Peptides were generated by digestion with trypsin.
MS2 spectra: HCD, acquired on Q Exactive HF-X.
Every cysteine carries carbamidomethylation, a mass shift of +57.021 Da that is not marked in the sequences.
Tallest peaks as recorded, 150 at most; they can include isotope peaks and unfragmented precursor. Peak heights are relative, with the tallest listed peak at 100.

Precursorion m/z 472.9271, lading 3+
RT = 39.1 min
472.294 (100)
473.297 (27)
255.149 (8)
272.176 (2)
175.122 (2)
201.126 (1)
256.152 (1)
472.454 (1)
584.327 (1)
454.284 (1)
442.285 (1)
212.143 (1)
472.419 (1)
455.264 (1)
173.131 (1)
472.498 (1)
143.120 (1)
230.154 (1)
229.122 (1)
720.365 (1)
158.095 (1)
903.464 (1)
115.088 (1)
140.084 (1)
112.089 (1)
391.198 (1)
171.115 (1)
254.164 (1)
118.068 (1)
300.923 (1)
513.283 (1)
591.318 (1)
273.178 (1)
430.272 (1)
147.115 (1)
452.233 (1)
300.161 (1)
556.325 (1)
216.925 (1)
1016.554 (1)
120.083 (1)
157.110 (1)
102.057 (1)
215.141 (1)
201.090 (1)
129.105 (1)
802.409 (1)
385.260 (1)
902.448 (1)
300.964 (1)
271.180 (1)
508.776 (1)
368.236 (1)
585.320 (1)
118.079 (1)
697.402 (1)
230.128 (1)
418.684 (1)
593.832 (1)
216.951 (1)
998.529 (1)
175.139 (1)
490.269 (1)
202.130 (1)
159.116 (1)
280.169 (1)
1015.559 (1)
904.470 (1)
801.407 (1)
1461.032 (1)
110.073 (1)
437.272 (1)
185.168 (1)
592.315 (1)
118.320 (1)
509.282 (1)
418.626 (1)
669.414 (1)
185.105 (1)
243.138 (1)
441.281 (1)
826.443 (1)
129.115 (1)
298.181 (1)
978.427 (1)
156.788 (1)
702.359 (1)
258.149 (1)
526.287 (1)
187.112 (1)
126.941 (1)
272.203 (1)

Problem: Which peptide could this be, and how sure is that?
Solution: RLENALETVSER [0.99]

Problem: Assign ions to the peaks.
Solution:
175.122	y1
584.327	b5
720.365	y6
158.095	y1-NH3
112.089	imm R-NH3
391.198	y3
513.283	b4
591.318	y5
556.325	a5
157.110	y1-H2O
102.057	imm E
697.402	b6
490.269	y4
669.414	a6
826.443	b7
129.115	a1
702.359	y6-H2O

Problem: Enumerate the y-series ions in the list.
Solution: y1, y3, y4, y5 and y6.